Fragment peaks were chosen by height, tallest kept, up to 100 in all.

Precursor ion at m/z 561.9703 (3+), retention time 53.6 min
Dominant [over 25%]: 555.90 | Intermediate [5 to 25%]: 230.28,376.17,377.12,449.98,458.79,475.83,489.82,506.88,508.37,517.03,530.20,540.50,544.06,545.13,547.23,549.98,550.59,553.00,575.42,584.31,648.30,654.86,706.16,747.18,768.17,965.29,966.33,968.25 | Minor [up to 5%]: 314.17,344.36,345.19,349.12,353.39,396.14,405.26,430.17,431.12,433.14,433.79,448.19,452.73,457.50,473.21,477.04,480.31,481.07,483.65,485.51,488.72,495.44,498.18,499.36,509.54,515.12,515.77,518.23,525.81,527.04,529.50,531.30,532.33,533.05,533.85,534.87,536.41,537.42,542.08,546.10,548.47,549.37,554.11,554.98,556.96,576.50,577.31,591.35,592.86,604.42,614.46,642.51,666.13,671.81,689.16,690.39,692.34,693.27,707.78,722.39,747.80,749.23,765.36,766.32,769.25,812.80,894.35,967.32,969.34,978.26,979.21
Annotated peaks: 376.17 = y1 +K[+229.1629], 706.16 = y4 +DNT, 458.79 = y6^2+ +PI, 584.31 = y9^2+ +PPG, 517.03 = b3 +[+229.1629]-DGD, 768.17 = b6 +PPG, 489.82 = b8^2+ +PI, 547.23 = b9^2+ +D, 654.86 = b11^2+ +NT, 575.42 = y9-18^2+, 555.90 = precursor-18^3+, 518.23 = b3 iso1, 769.25 = b6 iso1
Top hit: [+229.1629]-DGDPPGPIDNTK[+229.1629], 99%
Chemical formula: C67[13C]8H120N16[15N]2O25; Error: +0.6 ppm; Cleavages seen: 5 of 11; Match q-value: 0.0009; Neutral mass: 1682.889 Da; Stretches of unproven order: D1-D3, P4-G6, P7-I8, N10-T11

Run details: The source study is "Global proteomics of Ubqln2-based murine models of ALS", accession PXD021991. Organisms in this study: Homo sapiens and Mus musculus. Urea lysis, reduction/alkylation, methanol-chloroform precipitation, LysC/trypsin digestion, TMT10-plex labelling, basic-pH reversed-phase fractionation (12 fractions), nanoLC C18 with SPS-MS3 on an Orbitrap Fusion. Experimental condition: material: hippocampus; tmt channels: Ubqln2 knockout and wild type littermates mixed; method: TMT10-plex SPS-MS3, Orbitrap Fusion; fraction: 6. Peptides were produced with trypsin as the protease. The fragmentation method was CID. The fragment scans are low resolution (about ±0.5 m/z).